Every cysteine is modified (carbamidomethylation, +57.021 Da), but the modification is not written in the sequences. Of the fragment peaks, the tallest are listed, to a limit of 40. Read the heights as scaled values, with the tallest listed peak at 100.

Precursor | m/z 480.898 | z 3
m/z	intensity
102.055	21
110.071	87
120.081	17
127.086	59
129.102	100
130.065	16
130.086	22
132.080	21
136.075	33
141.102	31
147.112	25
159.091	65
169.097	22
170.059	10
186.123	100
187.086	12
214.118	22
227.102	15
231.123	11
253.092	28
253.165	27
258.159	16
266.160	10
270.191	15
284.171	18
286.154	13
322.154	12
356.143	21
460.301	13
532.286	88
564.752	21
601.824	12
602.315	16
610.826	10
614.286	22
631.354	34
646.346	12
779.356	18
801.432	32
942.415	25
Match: NVVWYGWHDHK (confidence 0.99)
Modifications: none | Molecular formula: C69H89N19O16 | Theoretical neutral mass: 1439.6735 Da | Bonds covered: 6 of 10 | From protein: BMA-AAGR-4 (bma-aagr-4, A0A0H5S6I5) | Position in protein: 772-782 | Residues the ladder does not order: N1-V2, G6-D9
Peak assignments:
186.123	a2
129.102	y1-18
110.071	imm H
159.091	imm W
136.075	imm Y
147.112	y1
942.415	y7
214.118	b2
130.086	y1-17
614.286	y9(2+)
564.752	y8(2+)
284.171	y2
779.356	y6
266.160	y2-18

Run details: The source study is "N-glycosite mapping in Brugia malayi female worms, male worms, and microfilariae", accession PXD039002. Taxon: Brugia malayi. Sample conditions: material: whole worms; time: adult male; treatment: PNGase F deglycosylation in 18O water; extract: total tryptic peptides (no enrichment). The proteins had been digested by trypsin. The instrument was Q Exactive.